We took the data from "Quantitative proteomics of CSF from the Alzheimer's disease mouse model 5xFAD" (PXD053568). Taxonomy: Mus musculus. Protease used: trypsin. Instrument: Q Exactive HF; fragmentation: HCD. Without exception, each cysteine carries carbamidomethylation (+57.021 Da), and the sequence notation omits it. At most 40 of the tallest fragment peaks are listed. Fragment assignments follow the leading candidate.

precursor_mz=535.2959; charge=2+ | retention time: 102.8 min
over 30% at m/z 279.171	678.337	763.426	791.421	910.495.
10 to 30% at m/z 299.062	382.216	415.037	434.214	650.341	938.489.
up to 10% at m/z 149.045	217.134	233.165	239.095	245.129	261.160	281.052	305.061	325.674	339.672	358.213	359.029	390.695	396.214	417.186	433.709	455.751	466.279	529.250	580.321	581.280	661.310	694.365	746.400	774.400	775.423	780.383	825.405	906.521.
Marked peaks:
763.426 → a6
791.421 → b6
678.337 → b5
279.171 → y2
910.495 → a7
434.214 → b3
938.489 → b7
650.341 → a5
245.129 → int. PF
217.134 → int. PF-28
906.521 → y7
661.310 → b5-17
417.186 → b3-17
261.160 → y2-18
774.400 → b6-17
396.214 → b6^2
339.672 → b5^2
358.213 → int. PFI
Suggested sequence: YNRPFIFL - 98%
PTMs: none; Calculated mass: 1068.5757 Da; Cleavages seen: 5 of 7; Source protein: Corticosteroid-binding globulin (Serpina6, Q06770); Protein positions: 371-378; Species: Mus musculus; Residues whose order the peaks leave open: N2-R3, P4-F5